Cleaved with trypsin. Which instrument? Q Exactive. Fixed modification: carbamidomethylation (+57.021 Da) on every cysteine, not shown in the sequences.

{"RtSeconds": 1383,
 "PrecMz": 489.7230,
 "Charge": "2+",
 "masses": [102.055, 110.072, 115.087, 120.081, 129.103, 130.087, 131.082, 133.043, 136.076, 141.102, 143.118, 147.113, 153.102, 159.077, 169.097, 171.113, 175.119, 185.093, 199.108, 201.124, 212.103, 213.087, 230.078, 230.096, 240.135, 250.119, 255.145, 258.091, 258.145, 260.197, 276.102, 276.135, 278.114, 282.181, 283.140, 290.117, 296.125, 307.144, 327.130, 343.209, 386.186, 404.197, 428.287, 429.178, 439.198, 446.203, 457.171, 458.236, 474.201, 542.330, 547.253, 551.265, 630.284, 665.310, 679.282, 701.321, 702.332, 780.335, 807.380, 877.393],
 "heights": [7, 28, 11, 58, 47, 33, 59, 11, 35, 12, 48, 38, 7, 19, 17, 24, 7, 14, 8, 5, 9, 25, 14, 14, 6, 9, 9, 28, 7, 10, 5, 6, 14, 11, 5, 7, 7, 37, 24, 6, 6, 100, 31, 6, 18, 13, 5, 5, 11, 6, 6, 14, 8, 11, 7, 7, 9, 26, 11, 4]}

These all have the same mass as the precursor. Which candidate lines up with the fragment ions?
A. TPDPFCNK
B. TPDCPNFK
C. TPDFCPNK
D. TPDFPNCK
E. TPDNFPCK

The peptide is TPDNFPCK (E). Matched b and y ions: 6 for A, 6 for B, 6 for C, 7 for D and 10 for E.

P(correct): 0.99
Ions assigned:
immonium F: 120.08
y_1-H2O: 129.10
y_1-NH3: 130.09
immonium C(cam): 133.04
y_1: 147.11
a_2: 171.11
b_2: 199.11
y_4 2+: 276.14
y_2-NH3: 290.12
b_3-H2O: 296.13
y_2: 307.14
internal-PDN: 327.13
y_3-H2O: 386.19
y_3: 404.20
y_7 2+: 439.20
internal-PDNF: 474.20
y_4: 551.27
y_5: 665.31
y_6: 780.34
y_7: 877.39